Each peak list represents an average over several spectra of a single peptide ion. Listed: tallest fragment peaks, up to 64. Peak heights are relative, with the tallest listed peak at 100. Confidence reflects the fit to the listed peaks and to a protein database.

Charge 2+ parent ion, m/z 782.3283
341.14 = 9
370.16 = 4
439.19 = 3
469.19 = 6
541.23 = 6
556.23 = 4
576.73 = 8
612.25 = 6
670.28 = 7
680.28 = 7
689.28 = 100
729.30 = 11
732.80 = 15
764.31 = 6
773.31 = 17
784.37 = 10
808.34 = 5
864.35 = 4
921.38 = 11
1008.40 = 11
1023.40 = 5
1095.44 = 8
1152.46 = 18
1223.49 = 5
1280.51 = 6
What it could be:
1. (ac)-GSPGAGSSGGHEC(cam)SFK, 99%
Chemical formula: C63H94N20O25S
Calculated mass: 1562.6420 Da
Residues whose order the peaks leave open: G10-H11, C13-K16
Peaks accounted for:
- b(4), 341.14
- internal PGAGS, 370.16
- b(6), 469.19
- y(4), 541.23
- b(7), 556.23
- y(11)++, 576.73
- y(12)++, 612.25
- y(5), 670.28
- y(14)-H2O++, 680.28
- y(14)++, 689.28
- y(15)++, 732.80
- precursor-H2O++, 773.31
- y(7), 864.35
- y(8), 921.38
- y(9), 1008.40
- b(12), 1023.40
- y(10), 1095.44
- y(11), 1152.46
- y(12), 1223.49
- y(13), 1280.51

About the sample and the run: Taxonomy: Zea mays. The peptide ions were fragmented by CID.